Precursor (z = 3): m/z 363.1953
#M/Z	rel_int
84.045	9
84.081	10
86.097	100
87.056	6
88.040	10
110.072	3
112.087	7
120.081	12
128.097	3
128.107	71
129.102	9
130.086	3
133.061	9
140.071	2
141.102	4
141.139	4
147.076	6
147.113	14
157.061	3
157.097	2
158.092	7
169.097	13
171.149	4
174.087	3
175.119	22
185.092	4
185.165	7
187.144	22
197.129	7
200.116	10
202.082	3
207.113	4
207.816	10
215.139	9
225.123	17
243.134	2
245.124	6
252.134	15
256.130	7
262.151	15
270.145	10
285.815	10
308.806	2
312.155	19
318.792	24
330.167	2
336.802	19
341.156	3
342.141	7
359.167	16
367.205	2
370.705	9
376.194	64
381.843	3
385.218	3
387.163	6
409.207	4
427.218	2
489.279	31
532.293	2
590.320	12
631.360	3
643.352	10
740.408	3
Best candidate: [Acetyl]-LSSPATLNSR (prob. 90%)
Elemental formula: C45H78N14O17
Calculated monoisotopic mass: 1086.5669 Da
Share of listed intensity explained: 67%
Backbone bonds with an ion: 8 of 9
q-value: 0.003
Species: Sus scrofa
Neutral mass: 1086.564 Da
Residues whose order the peaks leave open: L1-S2
Peak labels:
ion	m/z
imm L/I	86.097
imm N	87.056
imm R-NH3	112.087
a1	128.107
internal PA-CO	141.102
internal SP-CO	157.097
y1-NH3	158.092
internal PA	169.097
internal NS-CO	174.087
y1	175.119
internal SP	185.092
internal NS	202.082
a2	215.139
b2-H2O	225.123
b2	243.134
y2-NH3	245.124
internal PAT-H2O	252.134
internal SPA	256.130
y2	262.151
internal PAT	270.145
b3-H2O	312.155
b3	330.167
y3-NH3	359.167
y7-H2O(2+)	370.705
y3	376.194
b4-H2O	409.207
b4	427.218
y4	489.279
y5	590.320
y6-H2O	643.352
y7-H2O	740.408

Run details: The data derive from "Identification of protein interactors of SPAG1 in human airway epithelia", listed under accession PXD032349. The sample derives from Homo sapiens. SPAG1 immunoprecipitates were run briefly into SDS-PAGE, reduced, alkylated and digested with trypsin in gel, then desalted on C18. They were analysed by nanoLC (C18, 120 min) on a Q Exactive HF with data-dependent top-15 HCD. The protein sample was treated with trypsin for digestion. The peptide ions were fragmented by HCD; the mass spectrometer was Q Exactive HF.